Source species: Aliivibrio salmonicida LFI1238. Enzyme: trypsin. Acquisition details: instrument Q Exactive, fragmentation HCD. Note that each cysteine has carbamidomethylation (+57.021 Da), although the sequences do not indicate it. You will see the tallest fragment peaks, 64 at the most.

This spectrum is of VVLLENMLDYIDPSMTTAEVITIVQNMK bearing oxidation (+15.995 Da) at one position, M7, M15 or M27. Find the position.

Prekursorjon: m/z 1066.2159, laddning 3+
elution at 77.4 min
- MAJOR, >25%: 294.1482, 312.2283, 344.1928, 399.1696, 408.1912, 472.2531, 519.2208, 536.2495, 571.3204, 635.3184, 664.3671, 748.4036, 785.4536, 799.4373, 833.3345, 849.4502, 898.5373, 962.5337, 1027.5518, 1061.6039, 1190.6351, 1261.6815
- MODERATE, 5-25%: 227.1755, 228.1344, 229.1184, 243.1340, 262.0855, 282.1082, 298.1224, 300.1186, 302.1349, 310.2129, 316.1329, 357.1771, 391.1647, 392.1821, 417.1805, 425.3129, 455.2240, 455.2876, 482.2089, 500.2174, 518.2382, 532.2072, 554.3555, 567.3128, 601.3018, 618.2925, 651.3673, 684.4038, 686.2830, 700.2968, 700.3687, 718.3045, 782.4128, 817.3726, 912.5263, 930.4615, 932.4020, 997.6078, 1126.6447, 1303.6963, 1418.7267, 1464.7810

The fragment evidence, y5 at 635.3184, y7 at 849.4502 and y8 at 962.5337, agrees with M27 but not with M15. M27 fits y5 at 635.3184, y7 at 849.4502 and y8 at 962.5337; the alternative, M7, fails to. The modification sits at M27, so the peptide is VVLLENMLDYIDPSMTTAEVITIVQNM[Oxidation]K.

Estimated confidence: very high
Assigned peaks: 227.1755 is internal-LL, 228.1344 is internal-VQ, 229.1184 is internal-LD, 243.1340 is internal-LE, 262.0855 is internal-NM[Oxidation], 282.1082 is internal-DPS-18, 294.1482 is y2, 298.1224 is internal-PSM-18, 300.1186 is internal-DPS, 302.1349 is internal-TAE, 312.2283 is b3, 316.1329 is internal-PSM, 344.1928 is y3-64, 357.1771 is internal-LEN, 391.1647 is y3-17, 392.1821 is internal-LDY, 408.1912 is y3, 417.1805 is internal-PSMT, 425.3129 is b4, 455.2876 is internal-VLLE, 472.2531 is y4-64, 518.2382 is y4-18, 519.2208 is y4-17, 536.2495 is y4, 554.3555 is b5, 571.3204 is y5-64, 618.2925 is y5-17, 635.3184 is y5, 651.3673 is b6-17, 684.4038 is y6-64, 748.4036 is y6, 782.4128 is b7-17, 785.4536 is y7-64, 799.4373 is b7, 849.4502 is y7, 898.5373 is y8-64, 912.5263 is b8, 962.5337 is y8, 997.6078 is y9-64, 1027.5518 is b9, 1061.6039 is y9, 1126.6447 is y10-64, 1261.6815 is y11, 1303.6963 is b11, 1418.7267 is b12